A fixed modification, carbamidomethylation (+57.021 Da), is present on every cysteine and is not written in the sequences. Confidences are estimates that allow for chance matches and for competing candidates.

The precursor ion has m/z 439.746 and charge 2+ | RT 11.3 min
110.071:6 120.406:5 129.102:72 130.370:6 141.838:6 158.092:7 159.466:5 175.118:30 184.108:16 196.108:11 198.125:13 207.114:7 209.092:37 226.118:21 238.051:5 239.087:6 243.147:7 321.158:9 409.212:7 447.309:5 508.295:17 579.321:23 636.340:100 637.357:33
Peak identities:
175.118  y1
409.212  y3
508.295  y4
579.321  y5
636.340  y6
243.147  b2
158.092  y1-NH3
321.158  y2-NH3
226.118  b2-NH3
Top hit: NKGAVAYR (prob. 0.99)
Theoretical neutral mass: 877.4770 Da
Measured neutral mass: 877.477 Da
Order not fixed by the main ion series: N1-K2, A6-Y7

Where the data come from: Species of origin: Mycobacterium tuberculosis. Sample details: material: cells; medium: Middlebrook 7H9 with OADC; extract: whole-cell lysate, in-gel trypsin digest. Protein digestion was performed with trypsin. The experiment used Q Exactive as its mass spectrometer.